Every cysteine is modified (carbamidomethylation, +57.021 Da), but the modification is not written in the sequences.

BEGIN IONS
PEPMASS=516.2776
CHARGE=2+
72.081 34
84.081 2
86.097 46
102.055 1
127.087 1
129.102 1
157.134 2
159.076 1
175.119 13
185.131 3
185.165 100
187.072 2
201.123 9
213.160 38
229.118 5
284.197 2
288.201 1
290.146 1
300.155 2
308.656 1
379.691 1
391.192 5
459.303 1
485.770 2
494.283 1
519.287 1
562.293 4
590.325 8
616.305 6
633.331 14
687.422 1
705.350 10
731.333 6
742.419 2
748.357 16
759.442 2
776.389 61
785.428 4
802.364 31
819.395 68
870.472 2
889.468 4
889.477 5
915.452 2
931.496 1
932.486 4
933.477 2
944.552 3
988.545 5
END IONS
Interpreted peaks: y1 175.12 | y2 290.15 | y3 391.19 | y4 562.29 | y5 633.33 | y6 748.36 | y7 819.40 | y8 932.49 | b2 213.16 | b3 284.20 | y5-NH3 616.31 | y5-NH3^2 308.66 | y6-NH3 731.33 | y7-NH3 802.36 | y8-NH3 915.45 | a2 185.17 | int. AD-CO 159.08 | int. AD 187.07 | int. IAD 300.16 | immonium V 72.08 | immonium L/I 86.10
First choice: VIADAK[+43.0058]TDR
Confidence: fairly confident
PTMs: carbamylation on K6
Precursor mass error: -0.1 ppm
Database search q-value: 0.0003
Measured neutral mass: 1030.541 Da

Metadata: In terms of species, the sample is from Pseudomonas aeruginosa BWHPSA046. Conditions of this sample: strain: PAO1; material: total cell lysate; extract: streptavidin enrichment of desthiobiotin-clicked proteins. Digestion of the proteins employed trypsin. The instrument was Q Exactive Plus. Where isotope peaks gave a fragment's charge, it was converted to its singly charged m/z.